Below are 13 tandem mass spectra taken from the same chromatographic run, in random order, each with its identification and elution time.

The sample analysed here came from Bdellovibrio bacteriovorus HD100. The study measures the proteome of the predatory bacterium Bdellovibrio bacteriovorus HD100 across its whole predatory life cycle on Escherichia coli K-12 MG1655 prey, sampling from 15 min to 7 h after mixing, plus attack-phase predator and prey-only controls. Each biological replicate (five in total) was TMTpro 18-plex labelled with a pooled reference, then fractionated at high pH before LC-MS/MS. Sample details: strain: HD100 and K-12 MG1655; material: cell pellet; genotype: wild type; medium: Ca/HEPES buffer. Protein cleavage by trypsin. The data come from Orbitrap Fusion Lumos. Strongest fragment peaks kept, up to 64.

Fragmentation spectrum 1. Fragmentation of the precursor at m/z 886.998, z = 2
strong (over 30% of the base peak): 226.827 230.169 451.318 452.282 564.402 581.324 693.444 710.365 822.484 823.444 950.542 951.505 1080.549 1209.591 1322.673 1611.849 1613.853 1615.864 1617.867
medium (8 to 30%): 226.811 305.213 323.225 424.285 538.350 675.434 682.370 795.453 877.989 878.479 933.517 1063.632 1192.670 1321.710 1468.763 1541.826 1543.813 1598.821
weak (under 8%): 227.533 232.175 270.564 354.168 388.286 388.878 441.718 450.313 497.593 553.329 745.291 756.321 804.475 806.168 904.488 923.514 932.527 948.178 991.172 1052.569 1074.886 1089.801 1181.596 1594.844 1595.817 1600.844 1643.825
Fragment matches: 451.318 y1, 564.402 y2, 693.444 y3, 822.484 y4, 950.542 y5, 1063.632 y6, 1192.670 y7, 1321.710 y8, 452.282 b1, 581.324 b2, 710.365 b3, 823.444 b4, 951.505 b5, 1080.549 b6, 1209.591 b7, 1322.673 b8, 675.434 y3-H2O, 804.475 y4-H2O, 932.527 y5-H2O, 424.285 a1, 553.329 a2, 682.370 a3, 795.453 a4, 923.514 a5, 1181.596 a7, 877.989 parent-H2O^2, 878.479 parent-NH3^2, 305.213 intact tag
Possible peptides: {"(+304.21)-FEEIQEEIK(+304.21)": 0.99}
Retention time: 73.4 min

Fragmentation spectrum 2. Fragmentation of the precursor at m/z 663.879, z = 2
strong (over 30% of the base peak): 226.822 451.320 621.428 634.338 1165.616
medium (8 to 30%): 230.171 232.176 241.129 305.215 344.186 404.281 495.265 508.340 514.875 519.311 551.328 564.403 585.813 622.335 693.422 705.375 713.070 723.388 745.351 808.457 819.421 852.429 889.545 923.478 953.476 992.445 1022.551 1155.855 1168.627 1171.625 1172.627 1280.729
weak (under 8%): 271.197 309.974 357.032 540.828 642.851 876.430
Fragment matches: 451.320 y1, 508.340 y2, 693.422 y4, 808.457 y5, 923.478 y6, 404.281 b1, 519.311 b2, 634.338 b3, 705.375 b4, 819.421 b5, 876.430 b6, 305.215 intact tag
Possible peptides: {"(+304.21)-VDDANGK(+304.21)": 0.99}
Retention time: 37.6 min

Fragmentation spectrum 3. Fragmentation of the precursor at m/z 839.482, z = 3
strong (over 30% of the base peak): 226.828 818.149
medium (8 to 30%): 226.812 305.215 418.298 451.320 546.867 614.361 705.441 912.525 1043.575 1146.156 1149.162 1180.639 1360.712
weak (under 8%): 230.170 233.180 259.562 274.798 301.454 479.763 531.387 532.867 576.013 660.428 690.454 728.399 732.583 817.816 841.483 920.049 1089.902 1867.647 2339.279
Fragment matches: 614.361 y6, 728.399 y7, 841.483 y8, 912.525 y9, 1043.575 y10, 1180.639 y11, 418.298 b1, 531.387 b2, 660.428 b3, 546.867 b4^2, 1360.712 y13-CH4SO, 818.149 parent-CH4SO^3, 305.215 intact tag
Possible peptides: {"(+304.21)-LIEK(+304.21)PM(+15.99)HMALNPSVGVR": 0.98}
Retention time: 64.0 min

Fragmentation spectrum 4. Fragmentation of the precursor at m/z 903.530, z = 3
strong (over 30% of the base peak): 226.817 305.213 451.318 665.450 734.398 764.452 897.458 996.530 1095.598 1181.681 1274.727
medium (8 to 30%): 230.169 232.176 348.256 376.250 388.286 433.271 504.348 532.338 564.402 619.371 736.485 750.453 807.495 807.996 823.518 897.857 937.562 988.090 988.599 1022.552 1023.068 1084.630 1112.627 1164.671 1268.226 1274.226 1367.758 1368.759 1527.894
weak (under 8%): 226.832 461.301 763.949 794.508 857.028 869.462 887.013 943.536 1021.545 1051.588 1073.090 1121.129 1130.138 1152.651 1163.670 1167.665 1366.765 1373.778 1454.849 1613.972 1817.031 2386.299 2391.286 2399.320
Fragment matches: 451.318 y1, 564.402 y2, 665.450 y3, 736.485 y4, 823.518 y5, 937.562 y6, 1084.630 y7, 1181.681 y8, 1613.972 y9, 807.495 y9^2, 857.028 y10^2, 988.090 y12^2, 376.250 b1, 433.271 b2, 532.338 b3, 619.371 b4, 734.398 b5, 897.458 b6, 996.530 b7, 1095.598 b8, 1527.894 b9, 764.452 b9^2, 943.536 b12^2, 1073.090 b15^2, 1163.670 y8-H2O, 1130.138 y15-NH3^2, 1121.129 b16-NH3^2, 348.256 a1, 504.348 a3, 869.462 a6, 897.857 parent-NH3^3, 794.508 int YVVK(+304.21), 305.213 intact tag, 807.996 y9^2 13C, 988.599 y12^2 13C
Possible peptides: {"(+304.21)-AGVSDYVVK(+304.21)PFNSATLK(+304.21)": 0.99}
Retention time: 75.5 min

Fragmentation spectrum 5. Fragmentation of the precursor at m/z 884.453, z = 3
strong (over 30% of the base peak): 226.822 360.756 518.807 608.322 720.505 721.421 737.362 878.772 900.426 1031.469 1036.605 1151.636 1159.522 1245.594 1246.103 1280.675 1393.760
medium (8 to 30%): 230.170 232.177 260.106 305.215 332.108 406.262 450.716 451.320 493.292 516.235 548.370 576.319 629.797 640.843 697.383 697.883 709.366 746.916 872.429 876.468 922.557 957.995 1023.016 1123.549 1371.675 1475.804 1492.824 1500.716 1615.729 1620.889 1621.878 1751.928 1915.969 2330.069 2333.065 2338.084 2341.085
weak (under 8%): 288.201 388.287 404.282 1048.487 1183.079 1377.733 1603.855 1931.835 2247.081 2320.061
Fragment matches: 288.201 y2, 720.505 y3, 360.756 y3^2, 922.557 y5, 1036.605 y6, 518.807 y6^2, 1151.636 y7, 576.319 y7^2, 1280.675 y8, 640.843 y8^2, 1393.760 y9, 697.383 y9^2, 1492.824 y10, 746.916 y10^2, 1620.889 y11, 1751.928 y12, 876.468 y12^2, 957.995 y13^2, 1123.549 y16^2, 406.262 b1, 493.292 b2, 608.322 b3, 737.362 b4, 900.426 b5, 1031.469 b6, 1159.522 b7, 1371.675 b9, 1500.716 b10, 1931.835 b14, 1475.804 y10-NH3, 1603.855 y11-NH3, 709.366 a4, 872.429 a5, 878.772 parent-NH3^3, 260.106 int MQ, 332.108 int SDE, 305.215 intact tag, 697.883 y9^2 13C
Possible peptides: {"(+304.21)-TSDEYMQVLEDNSDK(+304.21)LR": 0.99}
Retention time: 73.1 min

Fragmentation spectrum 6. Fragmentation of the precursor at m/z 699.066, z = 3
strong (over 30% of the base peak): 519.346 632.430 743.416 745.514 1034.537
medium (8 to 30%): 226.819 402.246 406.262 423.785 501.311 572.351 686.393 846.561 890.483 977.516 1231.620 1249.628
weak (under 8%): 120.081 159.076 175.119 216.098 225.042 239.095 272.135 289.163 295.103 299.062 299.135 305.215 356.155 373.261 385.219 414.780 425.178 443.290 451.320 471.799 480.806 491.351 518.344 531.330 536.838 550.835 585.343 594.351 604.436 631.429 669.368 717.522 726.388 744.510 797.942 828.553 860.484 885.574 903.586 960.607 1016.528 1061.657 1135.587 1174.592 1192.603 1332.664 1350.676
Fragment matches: 175.119 y1, 289.163 y2, 402.246 y3, 501.311 y4, 572.351 y5, 686.393 y6, 743.416 y7, 890.483 y8, 977.516 y9, 1034.537 y10, 1135.587 y11, 1192.603 y12, 1249.628 y13, 1350.676 y14, 406.262 b1, 519.346 b2, 632.430 b3, 745.514 b4, 846.561 b5, 903.586 b6, 960.607 b7, 1061.657 b8, 272.135 y2-NH3, 385.219 y3-NH3, 669.368 y6-NH3, 726.388 y7-NH3, 1016.528 y10-H2O, 1174.592 y12-H2O, 1231.620 y13-H2O, 1332.664 y14-H2O, 828.553 b5-H2O, 885.574 b6-H2O, 491.351 a2, 604.436 a3, 717.522 a4, 159.076 int TG, 216.098 int TGG, 120.081 imm(F), 305.215 intact tag
Possible peptides: {"(+304.21)-TLLITGGTGSFGNAVLNR": 0.99}
Retention time: 81.2 min

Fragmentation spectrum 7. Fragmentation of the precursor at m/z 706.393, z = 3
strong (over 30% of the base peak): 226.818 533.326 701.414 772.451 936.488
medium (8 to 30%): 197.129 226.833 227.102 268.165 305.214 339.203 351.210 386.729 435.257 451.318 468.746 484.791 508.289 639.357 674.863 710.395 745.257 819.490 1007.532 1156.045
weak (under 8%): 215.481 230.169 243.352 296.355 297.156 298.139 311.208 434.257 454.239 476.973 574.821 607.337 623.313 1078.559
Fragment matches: 639.357 y6, 710.395 y7, 936.488 y9, 468.746 y9^2, 1007.532 y10, 1078.559 y11, 434.257 b1, 533.326 b2, 701.414 b4, 772.451 b5, 454.239 y4-NH3, 197.129 int VP, 227.102 int PE, 268.165 int VPA, 297.156 int APQ, 298.139 int APE, 339.203 int VPAA, 305.214 intact tag
Possible peptides: {"(+304.21)-EVPAAPVAAAPEAPAPQAR": 0.99}
Retention time: 55.6 min

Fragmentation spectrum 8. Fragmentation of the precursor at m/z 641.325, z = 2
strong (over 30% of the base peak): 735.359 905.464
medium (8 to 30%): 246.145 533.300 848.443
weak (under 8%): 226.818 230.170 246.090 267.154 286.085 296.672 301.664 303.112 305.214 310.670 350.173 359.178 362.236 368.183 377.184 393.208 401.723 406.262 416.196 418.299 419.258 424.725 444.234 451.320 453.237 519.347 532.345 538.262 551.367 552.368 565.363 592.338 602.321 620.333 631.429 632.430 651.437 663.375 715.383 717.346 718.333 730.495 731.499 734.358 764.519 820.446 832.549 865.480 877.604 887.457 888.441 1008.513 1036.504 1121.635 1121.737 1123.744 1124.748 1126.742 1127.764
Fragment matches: 246.145 y3, 377.184 y4, 362.236 b1, 419.258 b2, 533.300 b3, 620.333 b4, 735.359 b5, 848.443 b6, 905.464 b7, 1036.504 b8, 602.321 b4-H2O, 717.346 b5-H2O, 718.333 b5-NH3, 887.457 b7-H2O, 888.441 b7-NH3, 592.338 a4, 820.446 a6, 1008.513 a8, 246.090 int GMG, 303.112 int GMGG, 305.214 intact tag
Possible peptides: {"(+304.21)-GGNSDIGMGGI": 0.99}
Retention time: 62.1 min

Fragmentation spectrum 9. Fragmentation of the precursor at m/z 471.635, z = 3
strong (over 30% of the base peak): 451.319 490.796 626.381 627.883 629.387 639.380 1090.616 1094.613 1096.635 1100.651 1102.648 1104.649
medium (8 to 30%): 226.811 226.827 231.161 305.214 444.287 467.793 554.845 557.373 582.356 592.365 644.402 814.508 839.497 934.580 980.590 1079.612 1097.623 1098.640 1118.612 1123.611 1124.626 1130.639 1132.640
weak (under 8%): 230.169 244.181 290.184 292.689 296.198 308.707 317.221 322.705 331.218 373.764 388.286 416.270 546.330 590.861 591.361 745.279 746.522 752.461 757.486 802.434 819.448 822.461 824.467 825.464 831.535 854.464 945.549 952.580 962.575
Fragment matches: 451.319 y1, 582.356 y2, 639.380 y3, 752.461 y4, 839.497 y5, 952.580 y6, 231.161 b1^2, 331.218 b3^2, 831.535 b5, 416.270 b5^2, 962.575 b6, 822.461 y5-NH3, 467.793 y6-H2O^2, 557.373 b2-NH3, 644.402 b3-NH3, 322.705 b3-NH3^2, 757.486 b4-NH3, 814.508 b5-NH3, 945.549 b6-NH3, 934.580 a6, 305.214 intact tag
Possible peptides: {"(+304.21)-RISLGMK(+304.21)": 0.99}
Retention time: 56.4 min

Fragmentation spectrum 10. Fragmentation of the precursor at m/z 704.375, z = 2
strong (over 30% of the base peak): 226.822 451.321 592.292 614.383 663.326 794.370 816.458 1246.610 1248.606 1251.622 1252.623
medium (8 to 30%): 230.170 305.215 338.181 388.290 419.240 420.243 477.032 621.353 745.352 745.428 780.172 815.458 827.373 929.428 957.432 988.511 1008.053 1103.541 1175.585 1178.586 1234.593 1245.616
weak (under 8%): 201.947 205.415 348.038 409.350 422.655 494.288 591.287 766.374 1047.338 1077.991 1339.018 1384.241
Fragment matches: 451.321 y1, 614.383 y2, 745.428 y3, 816.458 y4, 988.511 y6, 420.243 b1, 592.292 b3, 663.326 b4, 794.370 b5, 957.432 b6, 766.374 a5, 305.215 intact tag
Possible peptides: {"(+304.21)-DGDAMYK(+304.21)": 0.99}
Retention time: 47.3 min

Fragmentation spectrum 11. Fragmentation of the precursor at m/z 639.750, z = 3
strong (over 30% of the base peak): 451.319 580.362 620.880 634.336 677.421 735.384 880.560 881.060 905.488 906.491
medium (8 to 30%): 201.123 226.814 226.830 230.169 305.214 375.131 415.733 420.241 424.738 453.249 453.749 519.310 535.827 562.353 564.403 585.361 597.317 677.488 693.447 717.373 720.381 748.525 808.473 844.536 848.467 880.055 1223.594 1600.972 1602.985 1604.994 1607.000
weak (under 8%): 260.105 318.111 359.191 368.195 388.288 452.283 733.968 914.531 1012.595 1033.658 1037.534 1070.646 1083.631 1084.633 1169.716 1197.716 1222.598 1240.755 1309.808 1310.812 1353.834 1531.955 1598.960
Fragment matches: 451.319 y1, 564.403 y2, 677.488 y3, 748.525 y4, 1033.658 y7, 452.283 b1, 1070.646 b4, 535.827 b4^2, 1169.716 b5, 585.361 b5^2, 1240.755 b6, 620.880 b6^2, 1353.834 b7, 677.421 b7^2, 733.968 b8^2, 305.214 intact tag
Possible peptides: {"(+304.21)-FK(+304.21)GEVAILK(+304.21)": 0.99}
Likely co-fragmented peptide: (+304.21)-DVDTLGMADIEK(+304.21)/3 at m/z 639.02, with 519.310 b2, 580.362 y2, 634.336 b3, 693.447 y3, 735.384 b4, 808.473 y4, 848.467 b5, 905.488 b6, 1222.598 b9
Retention time: 72.0 min

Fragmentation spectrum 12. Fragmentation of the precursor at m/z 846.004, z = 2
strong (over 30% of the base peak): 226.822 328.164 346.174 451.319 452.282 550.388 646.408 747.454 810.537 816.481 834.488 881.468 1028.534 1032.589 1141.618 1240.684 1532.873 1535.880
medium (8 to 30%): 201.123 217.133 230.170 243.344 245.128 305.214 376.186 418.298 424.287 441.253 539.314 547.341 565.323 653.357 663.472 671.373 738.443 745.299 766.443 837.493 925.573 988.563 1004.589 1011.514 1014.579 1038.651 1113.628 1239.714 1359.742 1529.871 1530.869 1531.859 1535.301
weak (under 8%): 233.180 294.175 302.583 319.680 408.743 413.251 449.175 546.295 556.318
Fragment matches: 451.319 y1, 550.388 y2, 663.472 y3, 810.537 y4, 925.573 y5, 1038.651 y6, 452.282 b1, 539.314 b2, 653.357 b3, 766.443 b4, 881.468 b5, 1028.534 b6, 1141.618 b7, 1240.684 b8, 1011.514 b6-NH3, 424.287 a1, 738.443 a4, 1113.628 a7, 837.493 parent-NH3^2, 376.186 int LDF, 305.214 intact tag
Possible peptides: {"(+304.21)-FSNLDFLVK(+304.21)": 0.99}
Retention time: 87.5 min

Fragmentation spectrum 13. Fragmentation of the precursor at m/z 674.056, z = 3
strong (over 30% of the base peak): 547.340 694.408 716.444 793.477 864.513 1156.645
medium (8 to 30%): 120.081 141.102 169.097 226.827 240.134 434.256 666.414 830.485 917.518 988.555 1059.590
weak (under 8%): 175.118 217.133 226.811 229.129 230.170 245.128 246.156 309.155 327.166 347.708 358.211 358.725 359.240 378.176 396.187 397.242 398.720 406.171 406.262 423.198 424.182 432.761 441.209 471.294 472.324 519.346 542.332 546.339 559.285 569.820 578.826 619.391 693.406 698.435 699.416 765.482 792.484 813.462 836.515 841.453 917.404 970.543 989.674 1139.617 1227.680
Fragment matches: 175.118 y1, 246.156 y2, 359.240 y3, 472.324 y4, 619.391 y5, 716.444 y6, 358.725 y6^2, 830.485 y7, 917.518 y8, 988.555 y9, 1059.590 y10, 1156.645 y11, 578.826 y11^2, 1227.680 y12, 434.256 b1, 547.340 b2, 694.408 b3, 793.477 b4, 864.513 b5, 229.129 y2-NH3, 699.416 y6-NH3, 813.462 y7-NH3, 970.543 y9-H2O, 1139.617 y11-NH3, 569.820 y11-H2O^2, 406.262 a1, 519.346 a2, 666.414 a3, 765.482 a4, 836.515 a5, 141.102 int AP-CO, 169.097 int AP, 217.133 int PF-CO, 240.134 int APA, 245.128 int PF, 327.166 int PAAS, 358.211 int PFL, 441.209 int PAASN, 471.294 int PFLL, 542.332 int PFLLA, 120.081 imm(F)
Possible peptides: {"(+304.21)-ELFVAPAASNPFLLAR": 0.99}
Retention time: 88.9 min